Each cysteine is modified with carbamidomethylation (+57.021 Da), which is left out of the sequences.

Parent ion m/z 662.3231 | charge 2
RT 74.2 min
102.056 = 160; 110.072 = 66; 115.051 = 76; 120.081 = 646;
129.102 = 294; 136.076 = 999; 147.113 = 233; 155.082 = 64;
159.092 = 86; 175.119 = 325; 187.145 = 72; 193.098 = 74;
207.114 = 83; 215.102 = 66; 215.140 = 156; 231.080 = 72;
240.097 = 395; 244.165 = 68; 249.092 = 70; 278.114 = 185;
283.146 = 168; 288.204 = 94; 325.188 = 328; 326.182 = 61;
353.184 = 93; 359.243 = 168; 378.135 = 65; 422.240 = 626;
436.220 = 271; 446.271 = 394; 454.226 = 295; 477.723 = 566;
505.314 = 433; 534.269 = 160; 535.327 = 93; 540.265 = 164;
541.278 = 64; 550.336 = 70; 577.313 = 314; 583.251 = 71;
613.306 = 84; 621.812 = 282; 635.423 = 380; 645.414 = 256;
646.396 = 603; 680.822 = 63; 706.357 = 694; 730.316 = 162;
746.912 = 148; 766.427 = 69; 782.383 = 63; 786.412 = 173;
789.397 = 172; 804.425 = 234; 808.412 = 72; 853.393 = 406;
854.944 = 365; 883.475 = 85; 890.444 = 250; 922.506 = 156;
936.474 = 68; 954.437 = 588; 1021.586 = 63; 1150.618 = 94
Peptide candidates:
#1 QQITM(ox)EMSALR, firm
Modified residues: oxidation on M5 | Chemical formula: C53H94N16O19S2 | Bond coverage: 9 of 10 | From protein: Zinc finger protein 106 (ZNF106, Q9H2Y7) | Residues whose order the peaks leave open: none
Ion assignments:
706.357,y6+
954.437,y8+
477.723,y8++
853.393,y7+
240.097,b2-NH3+
446.271,y4+
175.119,y1+
577.313,y5+
454.226,b4-NH3+
890.444,y8-CH4SO+
789.397,y7-CH4SO+
359.243,y3+
730.316,b6-NH3+
534.269,y9++
102.056,immonium E
288.204,y2+
353.184,b3-NH3+
378.135,int. TM(ox)E

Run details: Sample source (organism): Homo sapiens. The sample: strain: U2OS; treatment: hydroxyurea; time: 2 h; extract: His10-SUMO-2 conjugate purification (denaturing). Proteins were proteolysed with trypsin. Fragmentation was carried out by HCD.